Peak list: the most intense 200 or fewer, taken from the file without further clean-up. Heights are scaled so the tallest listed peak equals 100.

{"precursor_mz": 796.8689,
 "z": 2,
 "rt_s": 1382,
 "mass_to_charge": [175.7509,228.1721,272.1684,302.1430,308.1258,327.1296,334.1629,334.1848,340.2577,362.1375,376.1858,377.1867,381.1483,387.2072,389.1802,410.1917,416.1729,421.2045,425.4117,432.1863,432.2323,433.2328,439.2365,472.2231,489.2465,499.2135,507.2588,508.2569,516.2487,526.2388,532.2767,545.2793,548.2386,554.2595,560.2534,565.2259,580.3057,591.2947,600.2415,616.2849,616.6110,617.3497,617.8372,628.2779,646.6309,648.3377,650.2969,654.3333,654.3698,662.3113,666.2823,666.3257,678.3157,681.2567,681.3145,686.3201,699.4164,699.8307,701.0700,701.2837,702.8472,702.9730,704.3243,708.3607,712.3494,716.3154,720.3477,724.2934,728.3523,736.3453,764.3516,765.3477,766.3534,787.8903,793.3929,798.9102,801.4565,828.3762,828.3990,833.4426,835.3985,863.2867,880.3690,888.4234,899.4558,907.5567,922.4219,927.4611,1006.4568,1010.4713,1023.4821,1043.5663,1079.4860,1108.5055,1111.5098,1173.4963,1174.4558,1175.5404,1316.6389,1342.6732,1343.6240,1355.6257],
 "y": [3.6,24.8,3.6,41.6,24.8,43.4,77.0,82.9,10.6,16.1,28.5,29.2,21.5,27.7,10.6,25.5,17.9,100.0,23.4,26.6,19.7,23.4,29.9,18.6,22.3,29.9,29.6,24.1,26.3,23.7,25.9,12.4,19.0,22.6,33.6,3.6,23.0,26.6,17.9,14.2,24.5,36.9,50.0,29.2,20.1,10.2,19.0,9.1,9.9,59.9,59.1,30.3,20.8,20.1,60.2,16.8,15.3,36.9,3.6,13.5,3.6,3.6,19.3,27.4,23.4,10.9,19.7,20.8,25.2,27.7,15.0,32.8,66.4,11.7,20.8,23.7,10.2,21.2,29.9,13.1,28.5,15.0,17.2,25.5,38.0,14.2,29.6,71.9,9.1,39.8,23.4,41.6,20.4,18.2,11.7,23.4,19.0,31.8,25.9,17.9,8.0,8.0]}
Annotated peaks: {"362.14": "y3-H2O", "421.20": "b4", "565.23": "y5", "666.28": "y6", "681.31": "b6", "765.35": "y7", "828.40": "b7", "927.46": "b8", "1355.63": "y12-NH3"}
Match: GYLSPYFVTNAETM
Confidence: outside chance
Neutral mass: 1591.723 Da

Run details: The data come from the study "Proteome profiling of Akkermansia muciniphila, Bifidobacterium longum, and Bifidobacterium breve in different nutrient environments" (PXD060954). Origin (species): Akkermansia muciniphila ATCC BAA-835. Enzymatic digestion was performed using trypsin. Spectrometer: timsTOF Pro.